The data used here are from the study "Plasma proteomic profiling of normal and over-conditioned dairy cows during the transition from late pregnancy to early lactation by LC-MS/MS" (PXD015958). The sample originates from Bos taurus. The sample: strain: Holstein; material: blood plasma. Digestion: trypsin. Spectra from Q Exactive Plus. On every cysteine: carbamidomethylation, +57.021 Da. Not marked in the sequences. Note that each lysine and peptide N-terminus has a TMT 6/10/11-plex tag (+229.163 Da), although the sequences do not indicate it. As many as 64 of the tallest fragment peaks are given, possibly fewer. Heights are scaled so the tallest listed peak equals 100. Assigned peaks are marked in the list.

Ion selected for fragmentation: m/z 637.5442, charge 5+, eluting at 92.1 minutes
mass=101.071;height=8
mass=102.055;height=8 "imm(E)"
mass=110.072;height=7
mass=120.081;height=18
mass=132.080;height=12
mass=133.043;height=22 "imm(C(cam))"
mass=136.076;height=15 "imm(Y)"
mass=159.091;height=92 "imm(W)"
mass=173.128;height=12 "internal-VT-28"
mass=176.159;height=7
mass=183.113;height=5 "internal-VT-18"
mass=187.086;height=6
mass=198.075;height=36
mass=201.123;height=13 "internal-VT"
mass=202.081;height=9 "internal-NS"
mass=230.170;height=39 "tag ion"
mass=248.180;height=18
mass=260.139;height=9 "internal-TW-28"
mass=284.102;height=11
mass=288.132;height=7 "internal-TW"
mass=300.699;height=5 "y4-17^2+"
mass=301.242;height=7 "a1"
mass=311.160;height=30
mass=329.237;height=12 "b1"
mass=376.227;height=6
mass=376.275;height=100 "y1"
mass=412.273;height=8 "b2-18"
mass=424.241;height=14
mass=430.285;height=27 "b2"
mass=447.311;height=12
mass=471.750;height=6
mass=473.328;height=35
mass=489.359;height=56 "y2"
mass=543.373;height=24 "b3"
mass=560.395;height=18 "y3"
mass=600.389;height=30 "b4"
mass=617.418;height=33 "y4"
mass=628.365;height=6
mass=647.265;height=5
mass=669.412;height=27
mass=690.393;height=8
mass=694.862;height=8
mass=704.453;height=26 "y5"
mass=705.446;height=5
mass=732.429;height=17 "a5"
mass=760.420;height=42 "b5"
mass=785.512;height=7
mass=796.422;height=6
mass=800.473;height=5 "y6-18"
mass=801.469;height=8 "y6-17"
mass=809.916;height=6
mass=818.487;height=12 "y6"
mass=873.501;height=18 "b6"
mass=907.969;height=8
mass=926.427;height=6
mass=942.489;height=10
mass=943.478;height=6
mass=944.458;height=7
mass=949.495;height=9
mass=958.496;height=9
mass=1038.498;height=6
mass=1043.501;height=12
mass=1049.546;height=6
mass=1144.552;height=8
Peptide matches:
  VTLGCLVSSYM[Oxidation]PEPVTVTWNSGALK | low
  VTLGCLVSSYMPEPVTVTW[Oxidation]NSGALK | very low
  VTLGCLVSSYMP[Oxidation]EPVTVTWNSGALK | very low
  VTLGCLVSSYMPEP[Oxidation]VTVTWNSGALK | very low
The site of the modification is ambiguous.